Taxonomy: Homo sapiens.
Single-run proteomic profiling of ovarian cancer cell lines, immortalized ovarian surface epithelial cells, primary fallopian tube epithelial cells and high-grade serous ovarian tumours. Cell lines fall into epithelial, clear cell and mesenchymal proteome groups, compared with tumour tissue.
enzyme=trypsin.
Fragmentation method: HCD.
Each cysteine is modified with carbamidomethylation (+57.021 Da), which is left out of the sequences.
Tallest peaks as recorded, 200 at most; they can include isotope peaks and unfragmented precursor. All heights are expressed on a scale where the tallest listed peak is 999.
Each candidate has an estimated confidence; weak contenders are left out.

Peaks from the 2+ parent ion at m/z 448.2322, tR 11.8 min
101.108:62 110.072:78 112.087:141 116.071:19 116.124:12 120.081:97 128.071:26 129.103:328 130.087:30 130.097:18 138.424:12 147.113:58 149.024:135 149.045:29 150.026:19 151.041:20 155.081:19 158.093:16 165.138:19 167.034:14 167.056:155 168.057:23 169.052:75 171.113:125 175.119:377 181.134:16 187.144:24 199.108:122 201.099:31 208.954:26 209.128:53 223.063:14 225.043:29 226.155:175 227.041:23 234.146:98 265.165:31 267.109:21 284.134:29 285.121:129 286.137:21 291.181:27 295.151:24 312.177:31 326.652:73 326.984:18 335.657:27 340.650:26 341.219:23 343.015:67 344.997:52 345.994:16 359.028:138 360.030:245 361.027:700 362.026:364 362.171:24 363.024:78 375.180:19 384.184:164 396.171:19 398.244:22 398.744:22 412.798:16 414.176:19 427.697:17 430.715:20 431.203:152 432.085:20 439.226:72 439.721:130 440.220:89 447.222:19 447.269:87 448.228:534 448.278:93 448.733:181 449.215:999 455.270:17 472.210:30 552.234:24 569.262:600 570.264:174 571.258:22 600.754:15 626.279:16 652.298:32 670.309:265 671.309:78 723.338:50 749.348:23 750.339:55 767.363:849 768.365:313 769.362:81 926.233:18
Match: KPTPCHR (99%)
Elemental formula: C37H62N14O10S | Monoisotopic mass: 894.4494 Da | Precursor error: +0.5 ppm | Intensity explained: 43% | Backbone bonds with an ion: 6 of 6 | Protein's organism: Homo sapiens | Measured neutral mass: 894.450 Da
Peaks accounted for: 101.108: a1 | 110.072: imm(H) | 112.087: imm(R-NH3) | 158.093: y1-NH3 | 171.113: PT-CO internal | 175.119: y1 | 199.108: PT internal | 209.128: b2-NH3 | 226.155: b2 | 284.134: b5-NH3²⁺ | 295.151: y2-NH3 | 312.177: y2 | 326.652: y5-H2O²⁺ | 335.657: y5²⁺ | 375.180: y6-H2O²⁺ | 384.184: y6²⁺ | 439.226: precursor-H2O²⁺ | 439.721: precursor-NH3²⁺ | 440.220: precursor-NH3²⁺ 13C | 472.210: y3 | 552.234: y4-NH3 | 569.262: y4 | 570.264: y4 13C | 652.298: y5-H2O | 670.309: y5 | 671.309: y5 13C | 749.348: y6-H2O | 750.339: y6-NH3 | 767.363: y6 | 768.365: y6 13C | 769.362: y6 13C2